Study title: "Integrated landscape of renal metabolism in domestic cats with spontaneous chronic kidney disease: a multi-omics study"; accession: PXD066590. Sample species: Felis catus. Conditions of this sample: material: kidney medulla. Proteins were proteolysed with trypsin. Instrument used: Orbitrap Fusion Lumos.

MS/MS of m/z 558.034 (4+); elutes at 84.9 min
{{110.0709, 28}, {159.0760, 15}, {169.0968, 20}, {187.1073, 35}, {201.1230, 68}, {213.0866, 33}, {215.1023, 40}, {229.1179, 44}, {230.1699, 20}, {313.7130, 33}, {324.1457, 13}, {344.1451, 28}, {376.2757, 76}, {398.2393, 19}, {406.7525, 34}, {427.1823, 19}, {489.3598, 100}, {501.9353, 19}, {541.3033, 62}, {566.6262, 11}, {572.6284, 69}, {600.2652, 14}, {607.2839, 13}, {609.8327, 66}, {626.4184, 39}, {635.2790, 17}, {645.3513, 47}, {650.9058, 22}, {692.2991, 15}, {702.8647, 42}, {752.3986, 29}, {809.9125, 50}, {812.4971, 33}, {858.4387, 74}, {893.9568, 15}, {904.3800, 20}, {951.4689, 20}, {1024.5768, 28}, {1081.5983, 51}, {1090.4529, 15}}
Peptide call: VDIDAPDVDAHGPDWHLK[TMT6plex], confident
PTMs: a TMT 6/10/11-plex tag on K18
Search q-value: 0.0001
Protein: AHNAK nucleoprotein (AHNAK, A0ABI8ARF9)
Species: Felis catus
Residues whose order the peaks leave open: V1-D2, P13-D14
Peak identities:
- y2, 489.3598
- y1, 376.2757
- y13++, 858.4387
- y13+++, 572.6284
- internal DI-CO, 201.1230
- y8++, 609.8327
- y7++, 541.3033
- y7, 1081.5983
- y12++, 809.9125
- y9++, 645.3513
- internal DI, 229.1179
- y10++, 702.8647
- b2, 215.1023
- y3, 626.4184
- a2, 187.1073
- y4++, 406.7525
- y3++, 313.7130
- internal PD, 213.0866
- y4, 812.4971
- y11++, 752.3986
- immonium H, 110.0709
- internal DID, 344.1451
- y6, 1024.5768
- y15++, 951.4689
- intact tag, 230.1699
- internal AP, 169.0968
- internal PDVD, 427.1823
- y4-NH3++, 398.2393
- y11+++, 501.9353
- internal PDVDAH, 635.2790
- y14++, 893.9568
- internal WH, 324.1457